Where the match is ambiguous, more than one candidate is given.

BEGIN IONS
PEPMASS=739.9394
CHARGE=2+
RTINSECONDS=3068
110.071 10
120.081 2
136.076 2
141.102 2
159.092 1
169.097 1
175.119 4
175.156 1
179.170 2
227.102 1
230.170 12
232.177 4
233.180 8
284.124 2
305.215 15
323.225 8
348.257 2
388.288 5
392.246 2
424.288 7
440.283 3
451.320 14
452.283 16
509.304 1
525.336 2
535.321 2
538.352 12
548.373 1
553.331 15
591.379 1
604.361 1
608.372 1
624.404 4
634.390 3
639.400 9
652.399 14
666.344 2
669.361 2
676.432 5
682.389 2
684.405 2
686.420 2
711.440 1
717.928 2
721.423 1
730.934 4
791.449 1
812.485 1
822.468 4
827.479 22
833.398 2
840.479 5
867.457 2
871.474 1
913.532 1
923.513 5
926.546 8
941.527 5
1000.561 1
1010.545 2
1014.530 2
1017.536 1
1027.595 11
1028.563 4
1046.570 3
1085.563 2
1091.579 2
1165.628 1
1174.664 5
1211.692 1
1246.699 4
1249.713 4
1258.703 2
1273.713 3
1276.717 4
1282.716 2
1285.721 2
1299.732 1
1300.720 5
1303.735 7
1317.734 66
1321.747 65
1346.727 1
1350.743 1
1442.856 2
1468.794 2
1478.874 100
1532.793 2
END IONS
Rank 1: [+304.2071]-FTVSTTSK[+304.2071]
How sure: very high, 99%
Formula: C54[13C]14H113N11[15N]4O20
Theoretical neutral mass: 1477.8637 Da
Precursor mass error: +0.3 ppm
Cleavages seen: 6 of 7
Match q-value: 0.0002
Measured neutral mass: 1477.864 Da
Residues whose order the peaks leave open: S4-T5
Peak assignments:
mz,ion
120.081,imm. F
305.215,tag ion
424.288,a1
451.320,y1
452.283,b1
525.336,a2
535.321,b2-18
538.352,y2
553.331,b2
624.404,a3
634.390,b3-18
639.400,y3
652.399,b3
721.423,b4-18
730.934,p-18(2+)
812.485,a5
822.468,b5-18
827.479,y5
840.479,b5
913.532,a6
923.513,b6-18
926.546,y6
941.527,b6
1000.561,a7
1010.545,b7-18
1027.595,y7
1028.563,b7
1478.874,p

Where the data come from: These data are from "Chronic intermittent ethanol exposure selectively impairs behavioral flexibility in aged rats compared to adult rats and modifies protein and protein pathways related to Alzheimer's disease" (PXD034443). Sample source (organism): Rattus norvegicus. Sample conditions: material: hippocampus; time: aged (70 weeks old at start); tmt mix: ethanol gavage and water gavage rats; fraction: 16. The sample was digested using trypsin. The data come from Q Exactive HF.